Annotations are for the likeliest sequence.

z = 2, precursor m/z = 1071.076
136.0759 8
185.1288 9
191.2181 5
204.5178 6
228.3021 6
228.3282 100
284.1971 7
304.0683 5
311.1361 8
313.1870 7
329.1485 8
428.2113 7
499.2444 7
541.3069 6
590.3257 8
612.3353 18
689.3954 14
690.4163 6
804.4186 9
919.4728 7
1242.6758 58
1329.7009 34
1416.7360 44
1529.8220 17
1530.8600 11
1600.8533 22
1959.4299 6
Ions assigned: y12 = 1242.6758; y14 = 1416.7360; y13 = 1329.7009; y16 = 1600.8533; b6 = 612.3353; y15 = 1529.8220; y7 = 689.3954; y8 = 804.4186; b2 = 185.1288; EQA-18 internal = 311.1361; y6 = 590.3257; EQA internal = 329.1485; b3 = 284.1971; AVEQ internal = 428.2113; QAI internal = 313.1870
Suggested sequence: IAVEQAISSPLLDDVSLSGAR - almost certain, 99%
Chemical formula: C92H157N25O33
Intensity explained: 61%
Bonds covered: 10 of 20
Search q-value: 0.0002
From protein: Cell division protein FtsZ (ftsZ, A0AAX2J449)
Protein's organism: Kingella kingae
Measured neutral mass: 2140.137 Da
Order taken from the database: I1-A2, E4-Q5, P10-D13, S16-R21

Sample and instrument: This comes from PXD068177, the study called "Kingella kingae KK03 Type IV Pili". Source organism: Kingella kingae PYKK081. Sample conditions: strain: KK03; genotype: wild type; material: purified type IV pili; medium: chocolate agar. Protease used: trypsin. Instrument for these spectra: Orbitrap Exploris 480.